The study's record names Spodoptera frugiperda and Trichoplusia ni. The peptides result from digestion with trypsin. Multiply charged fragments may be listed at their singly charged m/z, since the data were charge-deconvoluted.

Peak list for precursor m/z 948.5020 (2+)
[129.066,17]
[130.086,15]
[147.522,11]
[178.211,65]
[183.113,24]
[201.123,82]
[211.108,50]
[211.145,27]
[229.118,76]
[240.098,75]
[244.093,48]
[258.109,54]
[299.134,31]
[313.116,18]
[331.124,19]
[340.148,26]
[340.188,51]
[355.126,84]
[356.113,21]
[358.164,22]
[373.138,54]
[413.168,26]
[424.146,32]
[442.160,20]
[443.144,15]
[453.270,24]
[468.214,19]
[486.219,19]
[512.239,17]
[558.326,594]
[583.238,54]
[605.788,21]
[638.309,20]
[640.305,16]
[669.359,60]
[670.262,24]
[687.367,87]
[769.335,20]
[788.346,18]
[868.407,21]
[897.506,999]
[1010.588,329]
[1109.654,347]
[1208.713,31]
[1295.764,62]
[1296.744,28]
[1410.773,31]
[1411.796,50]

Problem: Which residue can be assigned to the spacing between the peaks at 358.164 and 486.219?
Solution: The two peaks differ by 128.055; this matches glutamine (Q), residue mass 128.059.

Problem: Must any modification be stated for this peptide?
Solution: No, there is none to report.

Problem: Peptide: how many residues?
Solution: Residue count: 17.

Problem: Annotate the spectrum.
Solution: 897.51 = y8; 558.33 = y5; 1109.65 = y10; 1010.59 = y9; 687.37 = y6; 355.13 = int. EQD-H2O; 201.12 = a2; 229.12 = b2; 240.10 = int. EQ-H2O; 1295.76 = y12; 669.36 = y6-H2O; 258.11 = int. EQ; 373.14 = int. EQD; 583.24 = b5-H2O; 340.19 = int. PIE; 211.11 = b2-H2O; 244.09 = int. QD; 1410.77 = y13; 1208.71 = y11; 299.13 = int. PNS; 211.15 = int. LP; 340.15 = b3-H2O; 453.27 = int. LPIE; 670.26 = b6-H2O; 358.16 = b3; 868.41 = b8-H2O; 769.34 = b7-H2O; 486.22 = b4; 331.12 = int. QDS; 468.21 = b4-H2O; 313.12 = int. QDS-H2O; 130.09 = y1-NH3

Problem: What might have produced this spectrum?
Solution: {"EVEQDSVVLPIEPNSLK": "99%"}

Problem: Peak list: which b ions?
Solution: b2, b3 and b4.

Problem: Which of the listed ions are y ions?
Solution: y5, y6, y8, y9, y10, y11, y12 and y13.

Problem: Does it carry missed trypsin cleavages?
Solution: Missed cleavages: none.

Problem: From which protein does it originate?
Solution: Uncharacterized protein LOC113496067 (LOC113496067, A0A7E5VRR3, Trichoplusia ni), residues 636 to 652.